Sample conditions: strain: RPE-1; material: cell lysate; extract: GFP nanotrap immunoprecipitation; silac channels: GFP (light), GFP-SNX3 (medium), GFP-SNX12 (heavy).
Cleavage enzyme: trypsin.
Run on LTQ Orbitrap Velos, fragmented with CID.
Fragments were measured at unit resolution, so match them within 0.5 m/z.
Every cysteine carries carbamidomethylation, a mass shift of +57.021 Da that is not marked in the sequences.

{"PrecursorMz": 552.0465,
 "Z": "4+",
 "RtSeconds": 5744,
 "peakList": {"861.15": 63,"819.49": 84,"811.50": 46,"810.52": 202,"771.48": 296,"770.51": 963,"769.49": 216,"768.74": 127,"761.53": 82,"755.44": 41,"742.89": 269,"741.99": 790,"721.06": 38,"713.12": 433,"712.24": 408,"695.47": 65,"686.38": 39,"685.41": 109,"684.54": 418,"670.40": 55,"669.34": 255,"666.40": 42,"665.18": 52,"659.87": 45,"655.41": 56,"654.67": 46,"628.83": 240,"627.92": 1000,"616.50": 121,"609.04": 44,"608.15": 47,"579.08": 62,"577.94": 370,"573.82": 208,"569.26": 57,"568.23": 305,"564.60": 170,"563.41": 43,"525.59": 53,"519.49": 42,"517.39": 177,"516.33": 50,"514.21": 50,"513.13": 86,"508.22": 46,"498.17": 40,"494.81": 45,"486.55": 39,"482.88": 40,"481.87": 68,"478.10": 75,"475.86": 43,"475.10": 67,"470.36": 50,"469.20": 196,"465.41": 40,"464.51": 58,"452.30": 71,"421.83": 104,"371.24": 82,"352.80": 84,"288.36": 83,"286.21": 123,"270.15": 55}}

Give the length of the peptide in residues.
Residue count: 19.

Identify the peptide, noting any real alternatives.
FFR[Label:13C(6)15N(4)]PHFLQAPGDLTVQEGK[Label:13C(6)15N(2)] - 99%

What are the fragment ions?
421.83 (b6++) | 469.20 (y4) | 470.36 (y4 isotope) | 513.13 (b13+++) | 517.39 (y10-H2O++) | 568.23 (y5) | 569.26 (y5 isotope) | 577.94 (b9++) | 669.34 (y6) | 670.40 (y6 isotope) | 684.54 (b18+++) | 695.47 (b5) | 712.24 (b12++) | 768.74 (b13++) | 810.52 (b14-H2O++) | 819.49 (b14++)

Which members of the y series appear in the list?
y4, y5 and y6.

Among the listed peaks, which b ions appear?
b5, b6, b9, b12, b13, b14 and b18.